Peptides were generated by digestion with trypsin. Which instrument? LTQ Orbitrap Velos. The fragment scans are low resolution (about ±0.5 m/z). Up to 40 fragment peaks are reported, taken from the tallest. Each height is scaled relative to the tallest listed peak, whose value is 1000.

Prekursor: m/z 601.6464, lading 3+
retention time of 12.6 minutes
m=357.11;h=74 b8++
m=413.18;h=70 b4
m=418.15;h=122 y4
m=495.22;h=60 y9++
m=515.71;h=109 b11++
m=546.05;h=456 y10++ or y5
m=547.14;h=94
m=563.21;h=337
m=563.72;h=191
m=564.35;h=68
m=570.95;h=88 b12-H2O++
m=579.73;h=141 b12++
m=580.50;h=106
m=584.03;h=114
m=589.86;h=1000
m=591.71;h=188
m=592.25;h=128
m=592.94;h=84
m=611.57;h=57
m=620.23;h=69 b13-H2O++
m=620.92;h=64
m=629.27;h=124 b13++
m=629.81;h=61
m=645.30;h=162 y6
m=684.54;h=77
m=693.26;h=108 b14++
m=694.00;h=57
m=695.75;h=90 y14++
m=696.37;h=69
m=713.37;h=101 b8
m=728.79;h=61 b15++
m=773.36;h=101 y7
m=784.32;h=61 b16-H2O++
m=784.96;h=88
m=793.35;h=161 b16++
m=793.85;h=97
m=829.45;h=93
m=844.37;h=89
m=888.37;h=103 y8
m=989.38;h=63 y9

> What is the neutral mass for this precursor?
The neutral mass is 1801.917 Da, from (m/z − 1.00728) × 3.

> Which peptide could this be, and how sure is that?
* GKQVGSGVTTDQVQAEAK - 99%

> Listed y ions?
y4, y6, y7, y8, y9 and y14.

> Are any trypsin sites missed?
1 missed, following K2.